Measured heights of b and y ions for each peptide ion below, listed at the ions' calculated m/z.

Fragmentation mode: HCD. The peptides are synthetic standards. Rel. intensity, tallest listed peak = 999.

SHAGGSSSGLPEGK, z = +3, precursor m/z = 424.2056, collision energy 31
{147.1128, 41}(y1) {204.1343, 340}(y2)
{215.6185, 232}(y4^2) {225.0982, 218}(b2)
{296.1353, 109}(b3) {333.1768, 79}(y3)
{353.1568, 39}(b4) {410.1783, 111}(b5)
{430.2296, 999}(y4) {497.2103, 96}(b6)
{543.3137, 49}(y5) {584.2423, 43}(b7)
{600.3351, 143}(y6) {687.3672, 56}(y7)
{728.2958, 215}(b9)

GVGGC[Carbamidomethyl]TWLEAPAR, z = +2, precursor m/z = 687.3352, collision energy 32
{157.0972, 259}(b2) {175.1190, 175}(y1)
{214.1186, 90}(b3) {246.1561, 35}(y2)
{271.1401, 93}(b4) {343.2088, 719}(y3)
{414.2459, 980}(y4) {421.7296, 10}(y7^2)
{431.1707, 58}(b5) {472.2534, 7}(y8^2)
{532.2184, 26}(b6) {543.2885, 970}(y5)
{552.2687, 23}(y9^2) {609.2902, 36}(y11^2)
{656.3726, 999}(y6) {658.8244, 7}(y12^2)
{718.2977, 16}(b7) {831.3818, 9}(b8)
{842.4519, 699}(y7) {943.4996, 545}(y8)
{960.4244, 9}(b9) {1031.4615, 6}(b10)
{1103.5303, 145}(y9) {1160.5518, 91}(y10)
{1199.5514, 12}(b12) {1217.5731, 412}(y11)

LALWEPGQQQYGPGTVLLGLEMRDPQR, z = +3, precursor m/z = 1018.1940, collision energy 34
{175.1190, 230}(y1) {185.1284, 180}(b2)
{298.2125, 178}(b3) {400.2303, 999}(y3)
{484.2918, 80}(b4) {613.3344, 122}(b5)
{841.4564, 55}(y15^2) {869.9670, 130}(y16^2)
{951.4987, 138}(y17^2) {1015.5280, 94}(y18^2)
{1079.5574, 59}(y19^2) {1220.6237, 356}(y22^2)

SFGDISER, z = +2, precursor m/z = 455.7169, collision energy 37
{175.1190, 285}(y1) {235.1077, 126}(b2)
{292.1292, 24}(b3) {304.1616, 37}(y2)
{391.1936, 177}(y3) {407.1561, 10}(b4)
{412.2009, 4}(y7^2) {504.2776, 710}(y4)
{619.3046, 137}(y5) {676.3260, 999}(y6)
{823.3945, 27}(y7)

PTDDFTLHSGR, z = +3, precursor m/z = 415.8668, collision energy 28
{175.1190, 47}(y1) {199.1077, 125}(b2)
{228.6193, 378}(y4^2) {232.1404, 80}(y2)
{285.1613, 100}(y5^2) {314.1347, 60}(b3)
{319.1725, 591}(y3) {335.6852, 103}(y6^2)
{409.2194, 307}(y7^2) {429.1616, 179}(b4)
{456.2314, 832}(y4) {464.2140, 33}(b8^2)
{466.7329, 284}(y8^2) {507.7300, 8}(b9^2)
{524.2463, 566}(y9^2) {569.3154, 350}(y5)
{574.7702, 999}(y10^2) {576.2300, 92}(b5)
{670.3631, 284}(y6) {677.2777, 65}(b6)
{790.3618, 20}(b7) {817.4315, 72}(y7)
{932.4584, 80}(y8) {1047.4854, 17}(y9)

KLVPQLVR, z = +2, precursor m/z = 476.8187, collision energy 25
{175.1190, 28}(y1) {242.1863, 79}(b2)
{274.1874, 6}(y2) {306.6950, 42}(y5^2)
{341.2547, 293}(b3) {356.2292, 43}(y6^2)
{387.2714, 6}(y3) {515.3300, 13}(y4)
{566.3661, 2}(b5) {612.3828, 999}(y5)
{679.4501, 6}(b6) {711.4512, 371}(y6)
{778.5186, 16}(b7) {824.5353, 270}(y7)

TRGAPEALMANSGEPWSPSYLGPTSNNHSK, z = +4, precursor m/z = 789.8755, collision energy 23
{147.1128, 89}(y1) {234.1448, 61}(y2)
{342.1772, 104}(b7^2) {386.2146, 53}(b4)
{398.7192, 278}(b8^2) {442.7147, 48}(y8^2)
{464.2395, 229}(b9^2) {471.2254, 56}(y9^2)
{499.7580, 122}(b10^2) {556.7795, 44}(b11^2)
{591.2848, 210}(y16^3) {600.2955, 223}(b12^2)
{609.2991, 64}(y11^2) {612.3100, 63}(b6)
{683.3471, 356}(b7) {686.3217, 43}(y6)
{701.3415, 164}(y13^2) {744.8575, 125}(y14^2)
{787.3693, 51}(y7) {796.4312, 691}(b8)
{837.8972, 46}(y15^2) {849.0640, 40}(y24^3)
{884.4221, 154}(y8) {886.4235, 999}(y16^2)
{892.0782, 44}(y25^3) {927.4717, 190}(b9)
{941.4435, 298}(y9) {950.9448, 74}(y17^2)
{970.4520, 48}(b19^2) {979.4556, 235}(y18^2)
{998.5088, 222}(b10) {1022.9716, 184}(y19^2)
{1054.5276, 96}(y10) {1079.9930, 224}(y20^2)
{1112.5518, 51}(b11) {1115.5116, 86}(y21^2)
{1217.5909, 49}(y11) {1385.6478, 70}(b14)
{1401.6757, 120}(y13)

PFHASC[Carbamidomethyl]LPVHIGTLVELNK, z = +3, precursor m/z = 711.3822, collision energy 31
{147.1128, 857}(y1) {245.1284, 277}(b2)
{261.1557, 818}(y2) {350.6472, 108}(b6^2)
{374.2398, 419}(y3) {382.1874, 742}(b3)
{407.1892, 186}(b7^2) {453.2245, 336}(b4)
{455.7156, 131}(b8^2) {503.2824, 292}(y4)
{505.2498, 101}(b9^2) {540.2565, 145}(b5)
{562.3271, 526}(y10^2) {573.7793, 956}(b10^2)
{602.3508, 201}(y5) {658.8320, 163}(b12^2)
{660.3877, 284}(y12^2) {765.8979, 271}(b14^2)
{813.3712, 524}(b7) {815.4321, 308}(b15^2)
{840.4611, 573}(y15^2) {873.5040, 999}(y8)
{875.9797, 786}(y16^2) {879.9534, 543}(b16^2)
{936.4955, 171}(b17^2) {944.5091, 471}(y17^2)
{986.5881, 681}(y9) {1009.4924, 537}(b9)
{1123.6470, 226}(y10) {1319.7682, 163}(y12)